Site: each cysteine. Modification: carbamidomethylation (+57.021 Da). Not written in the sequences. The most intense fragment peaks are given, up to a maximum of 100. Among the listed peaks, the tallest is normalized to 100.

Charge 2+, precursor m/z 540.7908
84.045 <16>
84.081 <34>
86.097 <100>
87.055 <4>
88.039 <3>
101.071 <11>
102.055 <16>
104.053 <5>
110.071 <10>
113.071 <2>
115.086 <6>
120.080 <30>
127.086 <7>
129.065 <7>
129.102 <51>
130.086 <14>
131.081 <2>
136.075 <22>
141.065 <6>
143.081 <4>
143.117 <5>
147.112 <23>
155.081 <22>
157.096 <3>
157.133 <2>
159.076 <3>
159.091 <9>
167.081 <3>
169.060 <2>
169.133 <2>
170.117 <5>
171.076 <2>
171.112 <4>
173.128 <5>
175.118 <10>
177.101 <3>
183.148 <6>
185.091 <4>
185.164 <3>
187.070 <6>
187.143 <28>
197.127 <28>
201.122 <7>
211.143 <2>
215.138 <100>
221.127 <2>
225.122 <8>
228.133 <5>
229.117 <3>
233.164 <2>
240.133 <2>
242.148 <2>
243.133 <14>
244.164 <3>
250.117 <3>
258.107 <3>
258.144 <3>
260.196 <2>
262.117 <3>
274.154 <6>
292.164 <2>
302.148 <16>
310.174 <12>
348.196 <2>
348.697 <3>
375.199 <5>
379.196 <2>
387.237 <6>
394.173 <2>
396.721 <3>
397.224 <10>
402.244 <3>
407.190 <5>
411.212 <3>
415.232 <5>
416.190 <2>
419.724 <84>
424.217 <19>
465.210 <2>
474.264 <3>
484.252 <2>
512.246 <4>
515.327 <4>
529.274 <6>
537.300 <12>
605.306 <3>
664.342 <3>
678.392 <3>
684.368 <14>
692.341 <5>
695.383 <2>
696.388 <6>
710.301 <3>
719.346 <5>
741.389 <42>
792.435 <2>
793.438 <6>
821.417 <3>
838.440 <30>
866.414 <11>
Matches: {"ELPGFINYK": "99%"}
Formula: C52H77N11O14
Calculated monoisotopic mass: 1079.5651 Da
Precursor mass error: +1.8 ppm
Matched intensity: 70%
Cleavages seen: 7 of 8
Residues whose order the peaks leave open: E1-L2
Peak annotations: a2 (215.14); immonium L/I (86.10); y7^2+ (419.72); y1-H2O (129.10); y6 (741.39); immonium K-NH3 (84.08); y7 (838.44); immonium F (120.08); y1 (147.11); immonium Y (136.08); internal-PG (155.08); y3 (424.22); immonium E-H2O (84.05); a1 (102.06); internal-PGF (302.15); y1-NH3 (130.09); b2 (243.13); y5 (684.37); y4 (537.30); y2 (310.17); b2-H2O (225.12); internal-PG-CO (127.09); internal-PGFIN (529.27); internal-LP-CO (183.15); y3-NH3 (407.19); internal-LPGF (415.23); internal-PGFINY (692.34); internal-IN (228.13); internal-FIN (375.20); immonium N (87.06); y7-NH3^2+ (411.21); y7-NH3 (821.42); internal-LP (211.14); b4-H2O (379.20); y2-H2O (292.16)

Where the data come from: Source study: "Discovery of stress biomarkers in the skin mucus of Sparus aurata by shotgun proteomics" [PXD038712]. The sample material stems from Sparus aurata. Conditions of this sample: material: skin mucus; treatment: hypoxia. The proteins had been digested by trypsin. Instrument for these spectra: Q Exactive.